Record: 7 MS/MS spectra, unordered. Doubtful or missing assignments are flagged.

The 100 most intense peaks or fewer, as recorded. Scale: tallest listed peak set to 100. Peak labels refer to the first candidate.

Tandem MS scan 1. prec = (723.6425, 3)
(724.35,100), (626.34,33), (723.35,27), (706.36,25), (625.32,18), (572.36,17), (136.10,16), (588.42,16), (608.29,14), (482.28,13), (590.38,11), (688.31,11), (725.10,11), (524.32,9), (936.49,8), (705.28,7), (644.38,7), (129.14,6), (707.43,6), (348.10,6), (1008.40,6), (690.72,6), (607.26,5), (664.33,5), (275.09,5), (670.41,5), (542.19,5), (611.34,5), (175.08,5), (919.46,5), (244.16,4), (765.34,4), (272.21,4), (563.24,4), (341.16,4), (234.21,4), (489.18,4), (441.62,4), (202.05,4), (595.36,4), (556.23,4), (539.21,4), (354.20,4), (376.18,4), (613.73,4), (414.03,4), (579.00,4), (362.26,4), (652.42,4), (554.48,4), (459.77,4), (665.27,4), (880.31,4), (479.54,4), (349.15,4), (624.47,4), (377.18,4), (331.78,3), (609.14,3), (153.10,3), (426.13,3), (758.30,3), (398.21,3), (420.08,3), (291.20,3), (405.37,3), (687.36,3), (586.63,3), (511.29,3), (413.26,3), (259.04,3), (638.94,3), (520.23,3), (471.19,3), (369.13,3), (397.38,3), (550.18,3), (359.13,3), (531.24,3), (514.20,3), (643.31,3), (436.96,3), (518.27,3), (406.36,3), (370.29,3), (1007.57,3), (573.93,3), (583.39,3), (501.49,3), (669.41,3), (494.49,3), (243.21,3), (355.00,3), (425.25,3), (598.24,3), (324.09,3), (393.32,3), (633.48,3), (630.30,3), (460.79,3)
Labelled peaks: no assignments
Peptide matches: no peptide assigned
Precursor neutral mass: 2167.906 Da

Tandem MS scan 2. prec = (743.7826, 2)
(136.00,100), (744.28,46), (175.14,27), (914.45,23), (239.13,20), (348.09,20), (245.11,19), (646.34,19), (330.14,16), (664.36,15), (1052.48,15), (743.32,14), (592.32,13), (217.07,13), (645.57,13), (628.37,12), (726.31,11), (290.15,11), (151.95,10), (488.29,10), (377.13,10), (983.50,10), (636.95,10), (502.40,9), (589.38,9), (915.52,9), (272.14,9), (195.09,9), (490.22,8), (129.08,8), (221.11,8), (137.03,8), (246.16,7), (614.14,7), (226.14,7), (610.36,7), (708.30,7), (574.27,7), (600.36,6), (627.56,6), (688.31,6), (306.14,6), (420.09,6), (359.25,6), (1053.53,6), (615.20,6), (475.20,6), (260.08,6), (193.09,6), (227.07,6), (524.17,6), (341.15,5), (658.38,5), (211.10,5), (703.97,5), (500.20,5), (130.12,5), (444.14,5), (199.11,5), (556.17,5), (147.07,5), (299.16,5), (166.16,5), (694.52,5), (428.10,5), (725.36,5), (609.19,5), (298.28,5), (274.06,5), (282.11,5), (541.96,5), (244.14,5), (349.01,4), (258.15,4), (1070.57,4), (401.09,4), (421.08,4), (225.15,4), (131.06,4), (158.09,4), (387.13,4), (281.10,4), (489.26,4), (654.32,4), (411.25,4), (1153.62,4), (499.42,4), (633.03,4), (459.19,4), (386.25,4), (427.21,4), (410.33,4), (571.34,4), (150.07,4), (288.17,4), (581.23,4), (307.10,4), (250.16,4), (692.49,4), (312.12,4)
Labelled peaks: no assignments
Peptide matches: no peptide assigned
Precursor neutral mass: 1485.551 Da

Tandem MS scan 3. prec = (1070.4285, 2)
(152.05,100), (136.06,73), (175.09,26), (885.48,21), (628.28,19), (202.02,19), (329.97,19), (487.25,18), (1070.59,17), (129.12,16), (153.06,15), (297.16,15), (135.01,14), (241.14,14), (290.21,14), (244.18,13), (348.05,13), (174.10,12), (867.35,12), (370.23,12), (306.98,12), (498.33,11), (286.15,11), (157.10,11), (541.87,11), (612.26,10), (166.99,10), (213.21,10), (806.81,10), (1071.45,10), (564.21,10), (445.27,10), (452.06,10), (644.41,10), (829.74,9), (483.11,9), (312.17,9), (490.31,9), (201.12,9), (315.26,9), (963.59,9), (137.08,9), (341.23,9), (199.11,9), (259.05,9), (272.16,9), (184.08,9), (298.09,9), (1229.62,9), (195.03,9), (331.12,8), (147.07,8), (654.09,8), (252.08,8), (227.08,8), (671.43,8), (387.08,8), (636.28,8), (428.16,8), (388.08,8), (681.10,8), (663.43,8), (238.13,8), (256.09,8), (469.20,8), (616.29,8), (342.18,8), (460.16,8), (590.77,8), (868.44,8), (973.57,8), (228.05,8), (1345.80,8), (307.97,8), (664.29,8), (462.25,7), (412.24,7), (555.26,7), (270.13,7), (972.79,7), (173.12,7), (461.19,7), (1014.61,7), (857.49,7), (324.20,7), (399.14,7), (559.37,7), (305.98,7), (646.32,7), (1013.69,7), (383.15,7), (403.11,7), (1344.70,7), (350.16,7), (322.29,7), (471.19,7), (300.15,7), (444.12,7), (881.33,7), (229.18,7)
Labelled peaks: no assignments
Peptide matches: unassigned
Precursor neutral mass: 2138.842 Da

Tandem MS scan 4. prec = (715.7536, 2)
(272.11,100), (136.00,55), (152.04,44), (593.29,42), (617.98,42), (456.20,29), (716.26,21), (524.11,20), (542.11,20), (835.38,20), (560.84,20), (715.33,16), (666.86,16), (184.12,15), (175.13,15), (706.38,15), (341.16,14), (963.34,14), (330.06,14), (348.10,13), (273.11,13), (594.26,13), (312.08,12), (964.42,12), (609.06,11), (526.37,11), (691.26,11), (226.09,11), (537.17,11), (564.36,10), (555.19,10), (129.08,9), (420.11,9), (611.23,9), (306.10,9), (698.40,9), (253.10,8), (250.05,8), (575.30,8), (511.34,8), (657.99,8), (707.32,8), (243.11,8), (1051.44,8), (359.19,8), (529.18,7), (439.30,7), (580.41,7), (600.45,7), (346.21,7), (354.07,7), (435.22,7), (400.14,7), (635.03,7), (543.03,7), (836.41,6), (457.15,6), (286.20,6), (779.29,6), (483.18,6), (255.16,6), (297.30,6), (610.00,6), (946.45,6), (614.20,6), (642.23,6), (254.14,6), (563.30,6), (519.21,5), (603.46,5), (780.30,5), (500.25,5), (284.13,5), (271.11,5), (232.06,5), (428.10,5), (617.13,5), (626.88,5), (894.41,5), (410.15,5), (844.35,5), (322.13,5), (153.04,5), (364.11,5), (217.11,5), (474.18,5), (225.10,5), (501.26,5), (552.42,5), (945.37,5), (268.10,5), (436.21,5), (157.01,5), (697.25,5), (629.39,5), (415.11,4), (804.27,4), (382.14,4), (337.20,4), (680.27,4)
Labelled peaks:
175.13 → y1
184.12 → b3-H3PO4
255.16 → y2-NH3
271.11 → b4-H3PO4
272.11 → y2
341.16 → y3-H3PO4 or a4
400.14 → b5-H3PO4
456.20 → y4-H3PO4
457.15 → y4-H3PO4 13C
526.37 → y9-H3PO4²⁺
529.18 → b6-H3PO4
537.17 → y4-NH3
575.30 → y9²⁺
593.29 → y5-H3PO4
594.26 → y5-H3PO4 13C
609.06 → b6-H2O
610.00 → b6-H2O 13C
642.23 → b7-H3PO4
666.86 → p-H3PO4²⁺
691.26 → y5
706.38 → y6-H3PO4
707.32 → y6-H3PO4 13C
779.29 → b8-H3PO4
804.27 → y6
835.38 → y7-H3PO4
836.41 → y7-H3PO4 13C
894.41 → b9-H3PO4
1051.44 → y9-H3PO4
Peptide matches:
- GGS[+79.9663]SEELHDS[+79.9663]PR (0.95)
Formula: C50H81N17O28P2
Calculated monoisotopic mass: 1429.4912 Da
Precursor neutral mass: 1429.493 Da
Order not shown by the fragments: G1-S3, S4-E6, H8-S10

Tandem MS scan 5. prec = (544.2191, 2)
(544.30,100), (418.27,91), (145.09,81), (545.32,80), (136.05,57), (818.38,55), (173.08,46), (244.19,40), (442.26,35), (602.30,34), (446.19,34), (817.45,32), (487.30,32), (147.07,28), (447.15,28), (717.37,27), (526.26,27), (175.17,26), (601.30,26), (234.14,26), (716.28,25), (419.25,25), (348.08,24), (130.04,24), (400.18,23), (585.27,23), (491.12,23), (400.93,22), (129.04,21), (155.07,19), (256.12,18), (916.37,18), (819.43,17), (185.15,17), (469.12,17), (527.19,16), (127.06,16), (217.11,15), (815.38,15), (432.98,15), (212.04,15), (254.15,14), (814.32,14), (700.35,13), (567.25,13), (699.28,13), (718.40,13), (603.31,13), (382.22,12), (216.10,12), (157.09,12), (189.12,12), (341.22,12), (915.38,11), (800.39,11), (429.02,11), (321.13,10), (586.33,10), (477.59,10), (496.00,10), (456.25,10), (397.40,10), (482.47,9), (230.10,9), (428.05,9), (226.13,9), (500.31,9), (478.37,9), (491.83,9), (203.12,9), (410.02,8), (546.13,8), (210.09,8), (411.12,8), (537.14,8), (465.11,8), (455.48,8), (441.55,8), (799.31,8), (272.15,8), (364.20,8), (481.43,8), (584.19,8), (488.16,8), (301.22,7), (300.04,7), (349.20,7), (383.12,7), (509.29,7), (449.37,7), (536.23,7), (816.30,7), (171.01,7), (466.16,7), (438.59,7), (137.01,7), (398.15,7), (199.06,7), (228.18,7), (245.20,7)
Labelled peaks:
145.09 → a2
147.07 → y1
155.07 → b2-H2O
173.08 → b2
234.14 → y2
244.19 → y5-H3PO4²⁺
256.12 → b3-H2O
321.13 → y3
418.27 → y4
419.25 → y4 13C
449.37 → y8-H2O²⁺
487.30 → y5-H3PO4
488.16 → y5-H3PO4 13C
585.27 → y5
586.33 → y5 13C
601.30 → y6-H3PO4
699.28 → y6
716.28 → y7-H3PO4
814.32 → y7
817.45 → y8-H3PO4
915.38 → y8
Peptide matches:
- ATTDNS[+79.9663]PSSK (0.98)
Formula: C39H67N12O22P
Calculated monoisotopic mass: 1086.4230 Da
Precursor neutral mass: 1086.424 Da
Order not shown by the fragments: A1-T2

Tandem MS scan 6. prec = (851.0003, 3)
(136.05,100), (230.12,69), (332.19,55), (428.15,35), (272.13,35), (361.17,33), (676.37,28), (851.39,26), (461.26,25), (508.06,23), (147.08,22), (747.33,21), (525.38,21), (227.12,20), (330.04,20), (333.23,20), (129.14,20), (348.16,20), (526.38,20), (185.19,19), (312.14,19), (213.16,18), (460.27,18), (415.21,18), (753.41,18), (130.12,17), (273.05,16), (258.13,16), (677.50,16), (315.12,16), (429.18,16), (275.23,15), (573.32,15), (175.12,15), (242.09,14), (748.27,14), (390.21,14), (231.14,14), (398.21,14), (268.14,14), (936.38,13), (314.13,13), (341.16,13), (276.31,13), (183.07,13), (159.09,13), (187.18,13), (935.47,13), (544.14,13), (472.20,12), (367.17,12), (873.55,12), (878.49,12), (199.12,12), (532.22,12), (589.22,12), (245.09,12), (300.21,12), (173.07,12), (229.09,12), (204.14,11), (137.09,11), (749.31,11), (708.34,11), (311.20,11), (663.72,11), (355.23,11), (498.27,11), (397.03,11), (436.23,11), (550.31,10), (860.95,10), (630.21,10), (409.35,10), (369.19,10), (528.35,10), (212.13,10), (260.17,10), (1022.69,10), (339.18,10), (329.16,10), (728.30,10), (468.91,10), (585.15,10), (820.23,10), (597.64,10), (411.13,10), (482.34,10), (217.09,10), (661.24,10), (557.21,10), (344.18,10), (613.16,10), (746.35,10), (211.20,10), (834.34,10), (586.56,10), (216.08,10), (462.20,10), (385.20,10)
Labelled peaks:
129.14 → y1-H2O
147.08 → y1
212.13 → b2-H2O
230.12 → b2
275.23 → y2
361.17 → b3
390.21 → y3
460.27 → b4
461.26 → y4
462.20 → y4 13C
573.32 → b5
676.37 → y6
747.33 → y7
878.49 → y8
935.47 → y9
Peptide matches:
- DNMVLIDS[+79.9663]DDESDSGMASQADQK (0.55)
- DNMVLIDSDDES[+79.9663]DSGMASQADQK (0.35)
- DNMVLIDSDDESDS[+79.9663]GMASQADQK (0.10)
Precursor neutral mass: 2549.979 Da

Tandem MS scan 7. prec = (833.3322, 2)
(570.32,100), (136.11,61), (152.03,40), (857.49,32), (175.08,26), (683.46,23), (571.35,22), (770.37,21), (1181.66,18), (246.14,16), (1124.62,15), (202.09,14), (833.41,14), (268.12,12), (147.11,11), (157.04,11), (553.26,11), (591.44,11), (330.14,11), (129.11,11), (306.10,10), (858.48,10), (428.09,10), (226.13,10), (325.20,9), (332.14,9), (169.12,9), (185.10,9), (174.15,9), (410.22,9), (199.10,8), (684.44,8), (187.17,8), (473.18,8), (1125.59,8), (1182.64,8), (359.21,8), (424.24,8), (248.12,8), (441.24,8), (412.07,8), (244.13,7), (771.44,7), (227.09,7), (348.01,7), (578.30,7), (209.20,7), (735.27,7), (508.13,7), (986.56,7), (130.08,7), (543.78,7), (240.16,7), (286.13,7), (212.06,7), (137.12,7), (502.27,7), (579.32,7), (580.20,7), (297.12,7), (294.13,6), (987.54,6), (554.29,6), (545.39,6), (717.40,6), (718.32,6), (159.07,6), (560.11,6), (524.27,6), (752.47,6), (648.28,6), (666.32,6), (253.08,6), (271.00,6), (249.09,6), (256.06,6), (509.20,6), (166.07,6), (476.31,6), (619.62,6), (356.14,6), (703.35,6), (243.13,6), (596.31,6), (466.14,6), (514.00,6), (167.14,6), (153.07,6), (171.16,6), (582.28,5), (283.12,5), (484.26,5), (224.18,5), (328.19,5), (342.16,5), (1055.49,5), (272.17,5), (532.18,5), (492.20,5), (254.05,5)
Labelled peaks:
157.04 → y1-H2O
174.15 → a2
175.08 → y1
185.10 → b2-NH3
202.09 → b2
246.14 → y2
271.00 → b3-H2O
328.19 → b4-H2O
342.16 → y3-NH3
359.21 → y3
473.18 → y4
553.26 → y5-NH3
570.32 → y5
571.35 → y5 13C
582.28 → b6-H3PO4
683.46 → y6
684.44 → y6 13C
752.47 → y7-H2O
770.37 → y7
771.44 → y7 13C
857.49 → y8
858.48 → y8 13C
986.56 → y9
1055.49 → y10-H3PO4
Peptide matches:
- NSSGS[+79.9663]S[+79.9663]ESSLPNLAR (0.55)
- NSS[+79.9663]GSS[+79.9663]ESSLPNLAR (0.30)
- NSS[+79.9663]GS[+79.9663]SESSLPNLAR (0.10)
Precursor neutral mass: 1664.650 Da

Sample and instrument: The sample was sourced from Mus musculus. Mass spectrometer: Orbitrap Fusion Lumos. Fragments were measured at unit resolution, so match them within 0.5 m/z.